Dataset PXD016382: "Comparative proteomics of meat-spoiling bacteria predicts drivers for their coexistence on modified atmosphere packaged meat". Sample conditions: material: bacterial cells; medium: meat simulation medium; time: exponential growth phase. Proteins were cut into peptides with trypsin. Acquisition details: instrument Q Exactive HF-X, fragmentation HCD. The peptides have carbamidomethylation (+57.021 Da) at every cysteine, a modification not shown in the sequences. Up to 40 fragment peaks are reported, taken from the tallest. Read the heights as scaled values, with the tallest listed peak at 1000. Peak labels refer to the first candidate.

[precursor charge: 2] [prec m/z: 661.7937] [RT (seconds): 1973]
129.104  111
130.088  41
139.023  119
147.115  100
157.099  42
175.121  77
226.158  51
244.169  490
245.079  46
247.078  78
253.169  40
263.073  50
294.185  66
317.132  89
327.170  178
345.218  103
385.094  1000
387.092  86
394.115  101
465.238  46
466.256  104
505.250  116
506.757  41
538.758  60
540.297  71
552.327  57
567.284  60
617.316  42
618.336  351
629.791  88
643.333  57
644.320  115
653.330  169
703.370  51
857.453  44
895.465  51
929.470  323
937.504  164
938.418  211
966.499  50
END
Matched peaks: y1 +K = 147.12, y6 = 703.37, y8 +PE = 929.47, y8^2 = 465.24, y9^2 +M[+15.9949] = 538.76, b2 +MD = 247.08, b3 +M[+15.9949] = 394.12, y1-H2O = 129.10, y1-NH3 = 130.09, y9-CH4SO^2 = 506.76, precursor-CH4SO^2 = 629.79
Peptide: MDM[+15.9949]PEAEENLK, probability 85% or M[+15.9949]DMPEAEENLK, probability 5%
These differ only in where the modification sits.
Mods: oxidation on M3
Chemical formula: C53H87N13O22S2
Monoisotopic mass: 1321.5530 Da
Matched intensity: 20%
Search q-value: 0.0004
Protein's organism: Carnobacterium maltaromaticum
Precursor neutral mass: 1321.573 Da